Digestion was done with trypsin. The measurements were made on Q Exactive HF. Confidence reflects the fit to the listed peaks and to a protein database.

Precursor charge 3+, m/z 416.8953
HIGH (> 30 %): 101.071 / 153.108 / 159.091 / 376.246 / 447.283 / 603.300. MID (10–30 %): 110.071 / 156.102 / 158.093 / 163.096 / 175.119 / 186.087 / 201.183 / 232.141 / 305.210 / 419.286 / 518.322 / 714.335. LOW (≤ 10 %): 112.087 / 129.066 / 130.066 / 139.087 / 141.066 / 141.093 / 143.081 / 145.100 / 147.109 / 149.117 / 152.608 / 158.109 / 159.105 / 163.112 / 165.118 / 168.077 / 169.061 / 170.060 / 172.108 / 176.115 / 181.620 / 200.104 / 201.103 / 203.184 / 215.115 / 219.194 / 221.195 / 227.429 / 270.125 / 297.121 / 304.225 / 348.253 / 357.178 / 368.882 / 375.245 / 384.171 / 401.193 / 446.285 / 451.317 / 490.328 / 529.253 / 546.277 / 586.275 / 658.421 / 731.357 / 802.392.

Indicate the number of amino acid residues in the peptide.
Length: 9 residues.

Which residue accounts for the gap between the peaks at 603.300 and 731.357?
Between the peaks lies a gap of 128.057, matching glutamine (Q), for which the residue mass is 128.059.

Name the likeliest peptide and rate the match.
(itraq8)-AAAQGQWGR, almost certain

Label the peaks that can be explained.
101.07	Q immonium
112.09	R-NH3 immonium
143.08	internal AA
158.09	y1-NH3
159.09	W immonium
172.11	internal AQ-CO
175.12	y1
186.09	internal QG
200.10	internal AQ
201.10	y3-NH3^2
215.12	y2-NH3
232.14	y2
305.21	intact tag
348.25	a1
376.25	b1
401.19	y3-NH3
419.29	a2
447.28	b2
490.33	a3
518.32	b3
529.25	y4-NH3
546.28	y4
586.28	y5-NH3
603.30	y5
714.34	y6-NH3
731.36	y6
802.39	y7